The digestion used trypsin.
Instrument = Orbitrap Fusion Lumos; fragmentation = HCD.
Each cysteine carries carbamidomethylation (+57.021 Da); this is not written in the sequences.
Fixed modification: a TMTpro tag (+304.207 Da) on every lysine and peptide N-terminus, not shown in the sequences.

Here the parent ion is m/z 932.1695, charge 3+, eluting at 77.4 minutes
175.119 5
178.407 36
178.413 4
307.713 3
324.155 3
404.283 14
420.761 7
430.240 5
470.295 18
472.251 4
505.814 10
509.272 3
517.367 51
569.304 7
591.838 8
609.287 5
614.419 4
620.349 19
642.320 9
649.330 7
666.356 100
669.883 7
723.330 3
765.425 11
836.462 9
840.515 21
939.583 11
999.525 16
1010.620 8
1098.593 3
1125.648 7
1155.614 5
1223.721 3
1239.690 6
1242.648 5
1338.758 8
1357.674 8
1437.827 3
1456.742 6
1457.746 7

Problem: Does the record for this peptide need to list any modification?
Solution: No, none.

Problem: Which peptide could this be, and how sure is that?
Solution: VLPPEVADGGVVDSGVYAVPPPAER
How sure: very strong

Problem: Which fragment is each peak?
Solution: y1 (175.119), y4 (472.251), y5 (569.304), y6 (666.356), y7 (765.425), y8 (836.462), y9 (999.525), y10 (1098.593), y11 (1155.614), y12 (1242.648), y13 (1357.674), y14 (1456.742), b1 (404.283), b2 (517.367), b3 (614.419), b5 (840.515), b6 (939.583), b7 (1010.620), b8 (1125.648), b10 (1239.690), b11 (1338.758), b12 (1437.827), y6-NH3 (649.330), internal PPE (324.155), internal PPEVAD (609.287), y14 isotope (1457.746)

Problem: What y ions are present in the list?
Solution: y1, y4, y5, y6, y7, y8, y9, y10, y11, y12, y13 and y14.

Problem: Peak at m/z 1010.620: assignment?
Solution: The peak at m/z 1010.620 is assigned to b7, which represents the first 7 residues (VLPPEVA), charge 1+.

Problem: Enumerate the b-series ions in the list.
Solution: b1, b2, b3, b5, b6, b7, b8, b10, b11 and b12.